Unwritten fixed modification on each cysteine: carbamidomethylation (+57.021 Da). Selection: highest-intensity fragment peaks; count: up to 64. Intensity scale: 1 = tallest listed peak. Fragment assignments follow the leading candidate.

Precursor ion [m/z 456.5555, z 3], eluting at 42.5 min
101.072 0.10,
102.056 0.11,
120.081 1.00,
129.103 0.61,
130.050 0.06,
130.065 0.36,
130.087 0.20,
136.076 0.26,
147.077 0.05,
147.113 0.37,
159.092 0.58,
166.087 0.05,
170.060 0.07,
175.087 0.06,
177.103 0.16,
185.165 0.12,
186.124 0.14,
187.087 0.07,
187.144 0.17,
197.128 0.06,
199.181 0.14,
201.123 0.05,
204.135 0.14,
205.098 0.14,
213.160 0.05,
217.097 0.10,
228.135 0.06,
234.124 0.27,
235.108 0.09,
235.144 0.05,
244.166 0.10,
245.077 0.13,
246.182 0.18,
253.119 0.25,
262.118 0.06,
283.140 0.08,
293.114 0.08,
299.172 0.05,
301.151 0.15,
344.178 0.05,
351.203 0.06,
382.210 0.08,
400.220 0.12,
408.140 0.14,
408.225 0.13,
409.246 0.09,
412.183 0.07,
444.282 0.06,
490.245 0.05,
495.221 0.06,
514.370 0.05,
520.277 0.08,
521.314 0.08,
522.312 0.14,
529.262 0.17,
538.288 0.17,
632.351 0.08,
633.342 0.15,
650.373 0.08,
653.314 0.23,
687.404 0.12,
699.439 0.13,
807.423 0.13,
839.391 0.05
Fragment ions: 147.113 -> y1 +K; 246.182 -> y2 +V; 409.246 -> y3 +Y; 538.288 -> y4 +E; 653.314 -> y5 +D; 839.391 -> y6 +W; 301.151 -> b3 +N(+0.98)GK; 400.220 -> b4 +V; 529.262 -> b5 +E; 129.103 -> y1-H2O; 130.087 -> y1-NH3; 520.277 -> y4-H2O; 283.140 -> b3-H2O; 382.210 -> b4-H2O; 408.140 -> internal-DEY; 102.056 -> imm(E); 136.076 -> imm(Y); 159.092 -> imm(W)
First choice: N(+0.98)GKVEWDEYVK
Reliability: 98%
Could also be: none found
Modifications: deamidation on N1
Chemical formula: C62H90N14O21
Calculated monoisotopic mass: 1366.6405 Da
Precursor error: +3.0 ppm
Cleavages seen: 8 of 10
Protein match: Reticulocalbin-3 (LOC116294961, A0A6P8HQ76)

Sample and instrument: The specimen is from Actinia fragacea. The sample: extract: SDT buffer protein extract, trypsin digest. Digestion was done with trypsin. Instrument: Q Exactive HF, HCD.